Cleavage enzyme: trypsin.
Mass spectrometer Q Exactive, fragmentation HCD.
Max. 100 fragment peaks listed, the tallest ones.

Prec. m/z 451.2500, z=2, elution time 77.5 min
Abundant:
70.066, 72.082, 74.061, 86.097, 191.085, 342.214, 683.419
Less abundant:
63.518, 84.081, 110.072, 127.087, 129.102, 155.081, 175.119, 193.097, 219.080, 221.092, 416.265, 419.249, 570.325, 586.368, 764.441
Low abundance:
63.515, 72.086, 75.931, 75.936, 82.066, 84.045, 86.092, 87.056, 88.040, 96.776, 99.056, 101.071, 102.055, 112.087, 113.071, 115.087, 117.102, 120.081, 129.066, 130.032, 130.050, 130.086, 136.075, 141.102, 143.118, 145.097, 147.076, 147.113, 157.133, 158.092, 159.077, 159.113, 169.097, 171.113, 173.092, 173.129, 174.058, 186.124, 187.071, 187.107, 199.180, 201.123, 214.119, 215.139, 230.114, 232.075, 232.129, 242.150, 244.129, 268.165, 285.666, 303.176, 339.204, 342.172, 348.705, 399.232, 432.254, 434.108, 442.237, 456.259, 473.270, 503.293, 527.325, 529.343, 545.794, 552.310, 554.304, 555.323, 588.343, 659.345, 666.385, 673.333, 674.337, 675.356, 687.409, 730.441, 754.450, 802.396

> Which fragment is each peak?
y(1) at 175.119 | y(2) at 303.176 | y(3) at 416.265 | y(4) at 529.343 | y(5) at 586.368 | y(6) at 683.419 | y(6)²⁺ at 342.214 | y(7) at 754.450 | b(2) at 219.080 | y(1)-NH3 at 158.092 | y(3)-NH3 at 399.232 | b(2)-CH4SO at 155.081 | a(2) at 191.085 | prec-CH4SO²⁺ at 419.249 | int(AP-CO) at 141.102 | int(GI-CO) at 143.118 | int(AP) at 169.097 | int(GI) at 171.113 | int(IQ) at 242.150 | int(PGI) at 268.165 | int(APGI) at 339.204 | Imm-P at 70.066 | Imm-Q-NH3 at 84.045 | Imm-L/I at 86.097 | Imm-Q at 101.071 | Imm-R-NH3 at 112.087

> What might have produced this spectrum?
{"M[Oxidation]APGIIQR": 0.99}